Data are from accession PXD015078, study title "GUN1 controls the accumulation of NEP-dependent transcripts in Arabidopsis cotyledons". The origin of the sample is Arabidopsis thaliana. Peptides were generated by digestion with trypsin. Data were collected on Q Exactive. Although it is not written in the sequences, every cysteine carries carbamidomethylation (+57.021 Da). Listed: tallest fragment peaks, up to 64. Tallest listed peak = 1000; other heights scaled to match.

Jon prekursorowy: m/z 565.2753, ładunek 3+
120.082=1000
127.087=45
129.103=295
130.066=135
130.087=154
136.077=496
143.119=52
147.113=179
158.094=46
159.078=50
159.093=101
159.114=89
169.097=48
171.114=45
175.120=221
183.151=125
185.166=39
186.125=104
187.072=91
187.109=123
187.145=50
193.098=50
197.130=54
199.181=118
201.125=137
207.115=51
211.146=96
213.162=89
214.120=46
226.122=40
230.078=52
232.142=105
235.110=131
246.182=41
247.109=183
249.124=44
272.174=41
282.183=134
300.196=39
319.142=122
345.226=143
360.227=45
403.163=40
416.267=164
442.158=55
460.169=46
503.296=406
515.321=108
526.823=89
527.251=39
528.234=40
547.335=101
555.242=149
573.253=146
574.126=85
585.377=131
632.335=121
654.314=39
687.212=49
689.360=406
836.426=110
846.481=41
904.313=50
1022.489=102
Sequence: ETDNIVADFGESAIGR [99%]
Modifications: none | Elemental formula: C71H112N20O28 | Calculated monoisotopic mass: 1692.7955 Da | Share of listed intensity explained: 47% | Backbone bonds with an ion: 11 of 15 | Protein: Alkaline/neutral invertase CINV1 (CINV1, Q9LQF2) | Residues: 184-199 | Measured neutral mass: 1692.804 Da
Peaks accounted for:
- 175.120: y1
- 232.142: y2
- 345.226: y3
- 416.267: y4
- 503.296: y5
- 632.335: y6
- 689.360: y7
- 836.426: y8
- 1022.489: y10
- 460.169: b4
- 573.253: b5
- 158.094: y1-NH3
- 442.158: b4-H2O
- 555.242: b5-H2O
- 654.314: b6-H2O
- 143.119: int VA-CO
- 159.078: int SA
- 171.114: int VA
- 185.166: int IV-CO
- 187.072: int AD
- 213.162: int IV
- 230.078: int DN
- 120.082: imm F